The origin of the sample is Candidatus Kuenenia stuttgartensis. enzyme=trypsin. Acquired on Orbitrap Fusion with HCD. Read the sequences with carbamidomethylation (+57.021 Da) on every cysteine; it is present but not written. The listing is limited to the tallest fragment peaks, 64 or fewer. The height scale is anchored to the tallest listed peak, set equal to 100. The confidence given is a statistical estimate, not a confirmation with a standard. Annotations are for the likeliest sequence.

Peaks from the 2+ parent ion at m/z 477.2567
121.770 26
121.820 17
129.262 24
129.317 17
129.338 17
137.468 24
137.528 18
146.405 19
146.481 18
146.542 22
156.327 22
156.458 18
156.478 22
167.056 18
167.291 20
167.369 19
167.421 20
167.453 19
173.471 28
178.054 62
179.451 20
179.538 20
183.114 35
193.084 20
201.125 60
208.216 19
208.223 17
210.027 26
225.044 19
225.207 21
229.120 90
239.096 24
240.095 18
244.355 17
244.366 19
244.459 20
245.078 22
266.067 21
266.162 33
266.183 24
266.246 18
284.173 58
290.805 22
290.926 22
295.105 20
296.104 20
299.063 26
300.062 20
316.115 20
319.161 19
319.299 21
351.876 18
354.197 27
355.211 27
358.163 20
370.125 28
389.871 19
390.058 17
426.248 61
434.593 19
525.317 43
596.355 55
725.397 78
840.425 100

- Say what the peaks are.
  840.43	y8+
229.12	b2+
725.40	y7+
426.25	y4+
201.13	a2+
284.17	y2+
596.36	y6+
525.32	y5+
266.16	y2-H2O+
354.20	y7-H2O++
355.21	y3+
358.16	b3+
316.12	internal-DEA

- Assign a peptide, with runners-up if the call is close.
  LDEAVAAHK
P(correct): 99%

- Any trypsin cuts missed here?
  Missed cleavages: none.

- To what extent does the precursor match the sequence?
  The mass error is +1.1 ppm, as the calculated m/z is 477.2562.